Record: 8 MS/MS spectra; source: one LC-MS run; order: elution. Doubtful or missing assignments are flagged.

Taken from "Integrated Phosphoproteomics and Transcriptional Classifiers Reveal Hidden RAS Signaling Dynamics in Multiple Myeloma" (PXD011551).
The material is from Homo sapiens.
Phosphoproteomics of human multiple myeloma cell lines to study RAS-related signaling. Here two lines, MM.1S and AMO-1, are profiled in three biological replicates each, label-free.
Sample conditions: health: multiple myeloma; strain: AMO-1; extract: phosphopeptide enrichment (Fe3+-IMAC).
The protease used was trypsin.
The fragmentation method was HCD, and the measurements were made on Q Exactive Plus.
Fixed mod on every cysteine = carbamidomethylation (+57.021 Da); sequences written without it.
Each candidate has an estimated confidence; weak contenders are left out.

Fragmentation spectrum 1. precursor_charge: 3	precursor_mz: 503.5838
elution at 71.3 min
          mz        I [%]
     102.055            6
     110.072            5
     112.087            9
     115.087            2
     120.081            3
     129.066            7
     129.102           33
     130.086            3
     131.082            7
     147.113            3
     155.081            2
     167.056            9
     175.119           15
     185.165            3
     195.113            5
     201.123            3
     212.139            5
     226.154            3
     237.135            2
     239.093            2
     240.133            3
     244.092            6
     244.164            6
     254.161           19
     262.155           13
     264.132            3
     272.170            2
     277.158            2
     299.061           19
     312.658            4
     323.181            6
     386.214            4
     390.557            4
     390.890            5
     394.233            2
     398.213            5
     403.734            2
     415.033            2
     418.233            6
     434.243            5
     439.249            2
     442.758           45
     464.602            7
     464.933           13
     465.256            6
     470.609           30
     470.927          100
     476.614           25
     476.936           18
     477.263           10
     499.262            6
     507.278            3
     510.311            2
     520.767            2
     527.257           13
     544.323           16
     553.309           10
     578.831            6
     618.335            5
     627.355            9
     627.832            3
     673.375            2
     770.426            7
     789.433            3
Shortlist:
- S(+79.97)ATREPPYRVPR, likely, 75%
- SAT(+79.97)REPPYRVPR, long shot, 25%
From protein: Matrin-3 (MATR3, P43243) | Precursor neutral mass: 1507.730 Da
Fragment assignments (top candidate): [(470.927, "precursor-H3PO4³⁺"), (442.758, "y7²⁺"), (254.161, "y2-H2O"), (175.119, "y1"), (527.257, "b5-H3PO4"), (112.087, "Imm-R-NH3"), (770.426, "y6-NH3"), (102.055, "Imm-E"), (398.213, "b4-H3PO4"), (434.243, "y7-NH3²⁺"), (390.890, "y9³⁺ iso1"), (312.658, "b6-H3PO4²⁺"), (390.557, "y9³⁺"), (507.278, "y8²⁺"), (264.132, "b5-H3PO4²⁺"), (394.233, "y6²⁺"), (520.767, "b9-H3PO4²⁺"), (510.311, "y4-NH3"), (272.170, "y2"), (673.375, "y5-NH3")]

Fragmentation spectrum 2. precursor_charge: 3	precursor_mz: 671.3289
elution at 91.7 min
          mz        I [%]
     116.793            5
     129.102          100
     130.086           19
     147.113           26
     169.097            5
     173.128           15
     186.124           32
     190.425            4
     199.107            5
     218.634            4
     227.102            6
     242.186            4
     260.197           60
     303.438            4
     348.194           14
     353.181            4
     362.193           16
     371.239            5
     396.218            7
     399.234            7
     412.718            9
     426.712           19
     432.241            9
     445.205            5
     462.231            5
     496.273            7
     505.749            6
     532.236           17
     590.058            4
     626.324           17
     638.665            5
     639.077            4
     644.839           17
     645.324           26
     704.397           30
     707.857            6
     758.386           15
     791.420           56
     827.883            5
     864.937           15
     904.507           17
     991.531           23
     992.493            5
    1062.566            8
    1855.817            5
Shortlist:
- GKGGVTGS(+79.97)PEASISGSKGDLK, near certain, 98%
Chemical formula: C80H139N24O34P | From protein: Neuroblast differentiation-associated protein AHNAK (AHNAK, Q09666) | Precursor neutral mass: 2010.965 Da
Fragment assignments: [(129.102, "y1-H2O"), (260.197, "y2"), (791.420, "y8"), (186.124, "b2"), (704.397, "y7"), (147.113, "y1"), (991.531, "y10"), (426.712, "b10-H3PO4²⁺"), (130.086, "y1-NH3"), (644.839, "y13²⁺"), (626.324, "b8-H3PO4"), (904.507, "y9"), (362.193, "b9-H3PO4²⁺"), (864.937, "y19-H3PO4²⁺"), (758.386, "y16-H3PO4²⁺"), (432.241, "y4"), (1062.566, "y11"), (496.273, "y10²⁺"), (399.234, "b5"), (396.218, "y8²⁺"), (707.857, "y15-H3PO4²⁺"), (227.102, "internal PE"), (505.749, "b12-H3PO4²⁺"), (371.239, "a5"), (462.231, "b11-H3PO4²⁺"), (638.665, "precursor-H3PO4³⁺"), (169.097, "b2-NH3"), (199.107, "internal PE-CO"), (242.186, "y2-H2O")]

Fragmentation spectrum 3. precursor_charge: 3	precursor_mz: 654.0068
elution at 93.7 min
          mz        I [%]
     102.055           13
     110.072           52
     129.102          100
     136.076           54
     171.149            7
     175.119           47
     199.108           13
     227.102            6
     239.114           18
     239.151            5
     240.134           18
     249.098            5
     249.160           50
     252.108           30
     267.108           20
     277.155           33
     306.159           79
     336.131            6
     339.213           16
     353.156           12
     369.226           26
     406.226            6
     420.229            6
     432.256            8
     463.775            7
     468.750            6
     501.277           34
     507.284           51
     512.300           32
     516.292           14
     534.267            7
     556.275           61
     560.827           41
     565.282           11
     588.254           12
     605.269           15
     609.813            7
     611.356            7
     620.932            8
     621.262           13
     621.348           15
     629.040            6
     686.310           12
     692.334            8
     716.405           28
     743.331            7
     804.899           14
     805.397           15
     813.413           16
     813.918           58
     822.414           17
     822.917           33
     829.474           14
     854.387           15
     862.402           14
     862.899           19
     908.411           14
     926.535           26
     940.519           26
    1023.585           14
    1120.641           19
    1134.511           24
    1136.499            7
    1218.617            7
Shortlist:
- LYINHTPPPLSKS(+79.97)KER, very likely, 95%
Chemical formula: C85H139N24O27P | From protein: THO complex subunit 2 (THOC2, Q8NI27) | Precursor neutral mass: 1958.999 Da
Fragment assignments: [(136.076, "Imm-Y"), (110.072, "Imm-H"), (249.160, "a2"), (175.119, "y1"), (560.827, "y10-H3PO4²⁺"), (501.277, "y4-H3PO4"), (277.155, "b2"), (512.300, "y9-H3PO4²⁺"), (716.405, "y6-H3PO4"), (926.535, "y8-H3PO4"), (1120.641, "y10-H3PO4"), (822.414, "b7-NH3"), (621.348, "precursor-H3PO4³⁺"), (1023.585, "y9-H3PO4"), (102.055, "Imm-E"), (353.156, "internal NHT"), (432.256, "y3"), (611.356, "y11-H3PO4²⁺"), (1218.617, "y10"), (463.775, "y8-H3PO4²⁺"), (609.813, "y10²⁺"), (420.229, "b7²⁺"), (468.750, "b8²⁺")]

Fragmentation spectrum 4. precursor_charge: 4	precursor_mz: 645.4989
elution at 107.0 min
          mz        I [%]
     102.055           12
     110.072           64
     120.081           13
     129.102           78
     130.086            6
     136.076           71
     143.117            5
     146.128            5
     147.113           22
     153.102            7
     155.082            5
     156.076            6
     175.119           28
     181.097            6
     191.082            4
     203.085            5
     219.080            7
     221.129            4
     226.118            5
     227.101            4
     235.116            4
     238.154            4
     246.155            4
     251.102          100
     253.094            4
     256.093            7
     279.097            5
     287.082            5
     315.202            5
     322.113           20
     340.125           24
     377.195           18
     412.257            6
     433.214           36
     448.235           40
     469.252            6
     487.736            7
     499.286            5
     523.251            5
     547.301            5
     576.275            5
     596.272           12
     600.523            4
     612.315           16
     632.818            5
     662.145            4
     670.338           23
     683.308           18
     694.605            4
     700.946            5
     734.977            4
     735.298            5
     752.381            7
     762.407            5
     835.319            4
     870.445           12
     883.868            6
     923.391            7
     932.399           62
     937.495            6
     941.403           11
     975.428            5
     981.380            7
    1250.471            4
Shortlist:
- DYSDHPS(+79.97)GGSYRDSYESYGNSR, long shot, 35%
- DYSDHPSGGSYRDS(+79.97)YESYGNSR, long shot, 30%
- DYSDHPSGGS(+79.97)YRDSYESYGNSR, long shot, 25%
Precursor neutral mass: 2577.966 Da
Fragment assignments (top candidate): [(251.102, "a2"), (136.076, "Imm-Y"), (110.072, "Imm-H"), (932.399, "y17-H3PO4²⁺"), (433.214, "y4"), (175.119, "y1"), (340.125, "internal SDH"), (322.113, "internal SDH-H2O"), (683.308, "y6"), (102.055, "Imm-E"), (596.272, "y5"), (981.380, "y17²⁺"), (883.868, "y16-H3PO4²⁺"), (975.428, "y8"), (279.097, "b2"), (253.094, "internal DH"), (235.116, "internal HP"), (835.319, "b15-H3PO4²⁺")]

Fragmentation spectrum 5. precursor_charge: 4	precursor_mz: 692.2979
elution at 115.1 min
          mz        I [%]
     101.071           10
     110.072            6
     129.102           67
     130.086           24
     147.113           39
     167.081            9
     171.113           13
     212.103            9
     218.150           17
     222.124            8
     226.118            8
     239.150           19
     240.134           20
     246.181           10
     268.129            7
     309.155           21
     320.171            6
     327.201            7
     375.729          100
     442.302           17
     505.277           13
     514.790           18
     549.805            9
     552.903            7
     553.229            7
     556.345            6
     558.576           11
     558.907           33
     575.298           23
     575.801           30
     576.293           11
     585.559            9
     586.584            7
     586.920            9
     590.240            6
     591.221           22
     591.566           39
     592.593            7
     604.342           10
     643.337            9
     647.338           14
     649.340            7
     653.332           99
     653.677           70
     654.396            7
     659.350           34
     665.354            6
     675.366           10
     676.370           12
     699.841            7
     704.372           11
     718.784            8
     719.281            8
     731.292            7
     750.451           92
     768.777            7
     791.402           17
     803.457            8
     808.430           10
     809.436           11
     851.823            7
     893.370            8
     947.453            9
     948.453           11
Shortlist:
- QKSNS(+79.97)QSDSHDEEVS(+79.97)PTPPNPVVK, long shot, 15%
- QKSNSQS(+79.97)DSHDEEVS(+79.97)PTPPNPVVK, long shot, 10%
- QKS(+79.97)NSQSDSHDEEVS(+79.97)PTPPNPVVK, long shot, 10%
- QKSNSQSDS(+79.97)HDEEVS(+79.97)PTPPNPVVK, long shot, 10%
Precursor neutral mass: 2765.162 Da
Fragment assignments (top candidate): [(375.729, "y7²⁺"), (750.451, "y7"), (129.102, "y1-H2O"), (147.113, "y1"), (130.086, "y1-NH3"), (309.155, "internal PPN"), (240.134, "b2-NH3"), (239.150, "b2-H2O"), (442.302, "y4"), (505.277, "internal PPNPV"), (246.181, "y2"), (101.071, "a1"), (604.342, "internal PPNPVV"), (327.201, "y6²⁺"), (110.072, "Imm-H"), (556.345, "y5")]

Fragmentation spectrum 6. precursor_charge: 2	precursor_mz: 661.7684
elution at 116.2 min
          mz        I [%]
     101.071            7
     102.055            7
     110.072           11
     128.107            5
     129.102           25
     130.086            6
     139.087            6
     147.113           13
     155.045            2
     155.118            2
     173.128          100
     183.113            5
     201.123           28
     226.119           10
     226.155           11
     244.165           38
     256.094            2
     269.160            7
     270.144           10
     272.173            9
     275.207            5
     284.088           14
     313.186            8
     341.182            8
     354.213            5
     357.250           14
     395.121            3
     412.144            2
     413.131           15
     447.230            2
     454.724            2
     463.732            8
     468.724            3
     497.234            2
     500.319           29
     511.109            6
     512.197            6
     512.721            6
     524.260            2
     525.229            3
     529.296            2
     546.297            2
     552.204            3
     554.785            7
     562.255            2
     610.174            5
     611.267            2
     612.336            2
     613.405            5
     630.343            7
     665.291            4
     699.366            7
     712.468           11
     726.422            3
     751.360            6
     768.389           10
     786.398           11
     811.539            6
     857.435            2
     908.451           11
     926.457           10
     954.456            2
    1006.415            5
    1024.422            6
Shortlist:
- TVS(+79.97)ASS(+79.97)TGDLPK, likely, 65%
- TVS(+79.97)AS(+79.97)STGDLPK, long shot, 25%
- TVS(+79.97)ASST(+79.97)GDLPK, long shot, 5%
From protein: SRSF protein kinase 2 (SRPK2, P78362) | Precursor neutral mass: 1321.522 Da
Fragment assignments (top candidate): [(173.128, "a2"), (244.165, "y2"), (201.123, "b2"), (129.102, "y1-H2O"), (357.250, "y3"), (147.113, "y1"), (786.398, "y8-H3PO4"), (226.155, "y2-H2O"), (270.144, "b3-H3PO4"), (341.182, "b4-H3PO4"), (630.343, "y6"), (699.366, "y7-H3PO4"), (1024.422, "y10-H3PO4"), (512.721, "y10-H3PO4²⁺"), (130.086, "y1-NH3"), (183.113, "b2-H2O"), (529.296, "y5"), (857.435, "y9-H3PO4"), (562.255, "y11-H3PO4²⁺"), (612.336, "y6-H2O")]

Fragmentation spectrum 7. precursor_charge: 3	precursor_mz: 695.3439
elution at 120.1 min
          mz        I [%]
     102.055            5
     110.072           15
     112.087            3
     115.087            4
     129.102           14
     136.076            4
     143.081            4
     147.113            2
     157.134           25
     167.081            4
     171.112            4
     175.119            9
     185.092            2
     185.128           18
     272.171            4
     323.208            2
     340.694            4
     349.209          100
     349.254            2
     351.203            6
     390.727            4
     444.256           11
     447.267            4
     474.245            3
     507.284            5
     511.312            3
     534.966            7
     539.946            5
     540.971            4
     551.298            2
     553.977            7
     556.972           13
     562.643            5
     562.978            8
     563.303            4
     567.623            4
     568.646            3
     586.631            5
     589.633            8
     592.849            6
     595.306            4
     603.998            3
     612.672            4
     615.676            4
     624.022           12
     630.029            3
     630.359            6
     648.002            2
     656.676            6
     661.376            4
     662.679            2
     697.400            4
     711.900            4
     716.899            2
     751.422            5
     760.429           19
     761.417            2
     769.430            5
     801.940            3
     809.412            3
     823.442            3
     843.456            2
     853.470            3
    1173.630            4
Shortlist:
- ALTT(+79.97)PTHYKLT(+79.97)PRPATR, likely, 80%
- ALT(+79.97)TPTHYKLT(+79.97)PRPATR, long shot, 20%
From protein: Nuclear pore complex protein Nup98-Nup96 (NUP98, P52948) | Precursor neutral mass: 2083.010 Da
Fragment assignments (top candidate): [(349.209, "y6²⁺"), (157.134, "a2"), (760.429, "y13-H3PO4²⁺"), (185.128, "b2"), (110.072, "Imm-H"), (444.256, "y4"), (175.119, "y1"), (592.849, "y10-H3PO4²⁺"), (711.900, "y12-H3PO4²⁺"), (390.727, "y7-H3PO4²⁺"), (661.376, "y11-H3PO4²⁺"), (447.267, "y8-H3PO4²⁺"), (136.076, "Imm-Y"), (340.694, "y6-NH3²⁺"), (112.087, "Imm-R-NH3"), (511.312, "y9-H3PO4²⁺"), (809.412, "y13²⁺"), (662.679, "precursor-H3PO4³⁺"), (551.298, "y9-H2O²⁺")]

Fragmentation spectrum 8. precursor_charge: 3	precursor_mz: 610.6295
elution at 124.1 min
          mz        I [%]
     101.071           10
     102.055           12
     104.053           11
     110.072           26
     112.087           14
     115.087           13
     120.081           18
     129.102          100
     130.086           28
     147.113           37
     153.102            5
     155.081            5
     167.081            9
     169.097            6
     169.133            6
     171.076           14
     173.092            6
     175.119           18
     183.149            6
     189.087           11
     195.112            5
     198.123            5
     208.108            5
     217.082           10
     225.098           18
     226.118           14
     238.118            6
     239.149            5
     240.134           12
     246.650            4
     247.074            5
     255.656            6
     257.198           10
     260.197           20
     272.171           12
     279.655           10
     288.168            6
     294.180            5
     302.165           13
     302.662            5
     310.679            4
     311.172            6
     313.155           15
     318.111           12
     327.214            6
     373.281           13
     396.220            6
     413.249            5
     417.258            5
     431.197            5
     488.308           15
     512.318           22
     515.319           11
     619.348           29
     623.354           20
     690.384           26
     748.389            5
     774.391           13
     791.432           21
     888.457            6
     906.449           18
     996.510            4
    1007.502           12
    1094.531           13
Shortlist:
- KKSS(+79.97)PQSTDTAMDLLK, likely, 75%
- KKS(+79.97)SPQSTDTAMDLLK, long shot, 25%
From protein: HMG domain-containing protein 4 (HMGXB4, Q9UGU5) | Precursor neutral mass: 1828.867 Da
Fragment assignments (top candidate): [(129.102, "b2²⁺"), (147.113, "y1"), (619.348, "y5"), (130.086, "y1-NH3"), (690.384, "y6"), (791.432, "y7"), (260.197, "y2"), (488.308, "y4"), (171.076, "internal ST-H2O"), (226.118, "internal PQ"), (373.281, "y3"), (1094.531, "y10"), (318.111, "internal AMD"), (1007.502, "y9"), (189.087, "internal ST"), (104.053, "Imm-M"), (257.198, "b2"), (217.082, "internal TD"), (101.071, "Imm-Q"), (173.092, "internal TA"), (396.220, "y7²⁺"), (255.656, "b5-H3PO4²⁺"), (888.457, "y8-H2O"), (431.197, "internal AMDL"), (198.123, "internal PQ-CO"), (247.074, "internal MD"), (155.081, "internal TA-H2O"), (413.249, "b4-H3PO4")]